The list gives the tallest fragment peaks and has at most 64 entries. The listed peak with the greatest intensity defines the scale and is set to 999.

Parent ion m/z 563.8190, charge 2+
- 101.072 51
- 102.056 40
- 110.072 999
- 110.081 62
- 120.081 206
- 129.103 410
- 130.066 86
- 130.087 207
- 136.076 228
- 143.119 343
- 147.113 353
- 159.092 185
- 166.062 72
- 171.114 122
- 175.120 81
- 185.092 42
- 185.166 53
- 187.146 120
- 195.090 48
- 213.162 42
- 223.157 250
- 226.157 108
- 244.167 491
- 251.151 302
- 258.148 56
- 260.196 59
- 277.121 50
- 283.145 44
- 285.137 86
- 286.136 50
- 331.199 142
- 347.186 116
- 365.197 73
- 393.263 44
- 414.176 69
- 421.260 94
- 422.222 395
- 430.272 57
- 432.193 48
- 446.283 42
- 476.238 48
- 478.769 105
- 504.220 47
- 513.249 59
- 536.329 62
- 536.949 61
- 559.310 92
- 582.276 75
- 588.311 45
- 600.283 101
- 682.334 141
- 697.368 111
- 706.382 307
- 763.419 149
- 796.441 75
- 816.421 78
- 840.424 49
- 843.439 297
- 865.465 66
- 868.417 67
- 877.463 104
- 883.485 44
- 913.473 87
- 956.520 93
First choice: GIIHFEVSPK
Reliability: 99%
Mods: none
Monoisotopic mass: 1125.6182 Da
Matched intensity: 69%
Bond coverage: 8 of 9
Source protein: Acetolactate synthase catalytic subunit, mitochondrial (ILV2, P07342)
Termini: one end was not made by the enzyme
Peaks accounted for: 147.113 [y1], 244.167 [y2], 331.199 [y3], 430.272 [y4], 559.310 [y5], 706.382 [y6], 843.439 [y7], 422.222 [y7++], 956.520 [y8], 478.769 [y8++], 171.114 [b2], 421.260 [b4], 697.368 [b6], 796.441 [b7], 883.485 [b8], 129.103 [y1-H2O], 130.087 [y1-NH3], 226.157 [y2-H2O], 865.465 [b8-H2O], 143.119 [a2], 393.263 [a4], 185.092 [int SP], 223.157 [int IH-CO], 251.151 [int IH], 277.121 [int FE], 285.137 [int HF], 513.249 [int HFEV], 102.056 [imm E], 110.072 [imm H], 120.081 [imm F]

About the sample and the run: Origin (species): Saccharomyces cerevisiae. Sample conditions: material: mitochondria; genotype: wild type; method: Orbitrap Exploris 480, DDA positive mode. The protease here was trypsin. Tandem mass spectra were obtained by HCD.